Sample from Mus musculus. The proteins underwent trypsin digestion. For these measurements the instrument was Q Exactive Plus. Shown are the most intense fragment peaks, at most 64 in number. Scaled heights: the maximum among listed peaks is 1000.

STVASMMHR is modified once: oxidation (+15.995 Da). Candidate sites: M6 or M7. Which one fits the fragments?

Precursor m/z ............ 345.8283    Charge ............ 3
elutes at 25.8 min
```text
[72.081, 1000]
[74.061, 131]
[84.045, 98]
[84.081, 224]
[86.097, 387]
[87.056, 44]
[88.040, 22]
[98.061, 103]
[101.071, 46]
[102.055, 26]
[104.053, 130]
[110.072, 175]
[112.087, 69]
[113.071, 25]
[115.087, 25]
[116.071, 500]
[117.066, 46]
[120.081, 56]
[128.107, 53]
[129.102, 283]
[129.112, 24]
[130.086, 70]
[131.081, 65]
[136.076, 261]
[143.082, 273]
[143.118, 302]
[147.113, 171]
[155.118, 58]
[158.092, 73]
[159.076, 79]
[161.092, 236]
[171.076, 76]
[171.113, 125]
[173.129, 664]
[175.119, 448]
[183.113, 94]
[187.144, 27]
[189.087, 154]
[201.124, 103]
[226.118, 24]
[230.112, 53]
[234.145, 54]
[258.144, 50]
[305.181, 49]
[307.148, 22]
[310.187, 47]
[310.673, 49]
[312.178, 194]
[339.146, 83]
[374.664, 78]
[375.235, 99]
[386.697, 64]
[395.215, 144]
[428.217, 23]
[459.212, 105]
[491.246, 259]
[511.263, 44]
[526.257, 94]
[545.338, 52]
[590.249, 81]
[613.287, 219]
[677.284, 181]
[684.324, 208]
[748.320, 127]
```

Take y3++ at 230.112 and y3 at 459.212: this evidence fits M7 and not M6. The site is M7: STVASMM[+15.9949]HR.

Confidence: 0.98
Annotated peaks: {"175.119": "y1", "312.178": "y2", "459.212": "y3", "230.112": "y3++", "590.249": "y4", "677.284": "y5", "339.146": "y5++", "748.320": "y6", "374.664": "y6++", "189.087": "b2", "158.092": "y1-NH3", "395.215": "y3-CH4SO", "526.257": "y4-CH4SO", "613.287": "y5-CH4SO", "307.148": "y5-CH4SO++", "684.324": "y6-CH4SO", "171.076": "b2-H2O", "428.217": "b5-H2O", "161.092": "a2", "258.144": "internal VAS", "72.081": "immonium V", "74.061": "immonium T", "104.053": "immonium M", "110.072": "immonium H", "112.087": "immonium R-NH3", "129.112": "immonium R"}